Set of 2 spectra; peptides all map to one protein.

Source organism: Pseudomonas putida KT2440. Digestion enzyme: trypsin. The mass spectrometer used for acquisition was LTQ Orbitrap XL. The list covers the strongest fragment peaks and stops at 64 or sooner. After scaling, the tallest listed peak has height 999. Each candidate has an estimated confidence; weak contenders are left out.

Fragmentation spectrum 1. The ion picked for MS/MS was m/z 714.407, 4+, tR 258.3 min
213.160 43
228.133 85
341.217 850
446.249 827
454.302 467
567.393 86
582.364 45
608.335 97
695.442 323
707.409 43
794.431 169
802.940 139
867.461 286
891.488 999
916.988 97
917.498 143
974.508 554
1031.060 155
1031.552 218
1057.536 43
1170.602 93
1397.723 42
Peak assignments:
608.34  y(5)
707.41  y(6) +V
794.43  y(7) +S
891.49  y(8) +P
446.25  y(8) 2+
802.94  y(14) 2+
867.46  y(15) 2+ +E
916.99  y(16) 2+ +V
974.51  y(17) 2+ +D
1031.06  y(18) 2+ +I
213.16  b(2) +IV
341.22  b(3) +Q
454.30  b(4) +I
567.39  b(5) +I
695.44  b(7) +GA
228.13  int VQ
917.50  y(16) 2+ 13C
1031.55  y(18) 2+ 13C
Proposed sequence: IVQIIGAVIDVEFPRDVVPSVYNALK
How sure: probable, 95%

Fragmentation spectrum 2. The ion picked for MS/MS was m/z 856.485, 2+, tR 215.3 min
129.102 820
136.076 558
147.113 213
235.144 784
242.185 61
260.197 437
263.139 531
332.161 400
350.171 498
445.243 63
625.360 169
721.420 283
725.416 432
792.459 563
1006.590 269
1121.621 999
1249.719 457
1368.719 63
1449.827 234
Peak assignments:
147.11  y(1) +K
260.20  y(2) +L
721.42  y(7)
792.46  y(8) +A
1006.59  y(10) +TI
1121.62  y(11) +D
1249.72  y(12) +K
625.36  y(12) 2+
1449.83  y(14) +SL
725.42  y(14) 2+
263.14  b(2) +YV
350.17  b(3) +S
129.10  y(1)-H2O
242.19  y(2)-H2O
332.16  b(3)-H2O
445.24  b(4)-H2O
235.14  a(2)
136.08  imm Y
Proposed sequence: YVSLKDTIAGFSGILK
How sure: secure, 99%

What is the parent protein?
ATP synthase subunit beta (atpD, Q88BX4).

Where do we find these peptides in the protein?
IVQIIGAVIDVEFPRDVVPSVYNALK (6-31), YVSLKDTIAGFSGILK (416-431).

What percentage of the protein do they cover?
The peptides include 42 of the 458 residues of the protein (9%).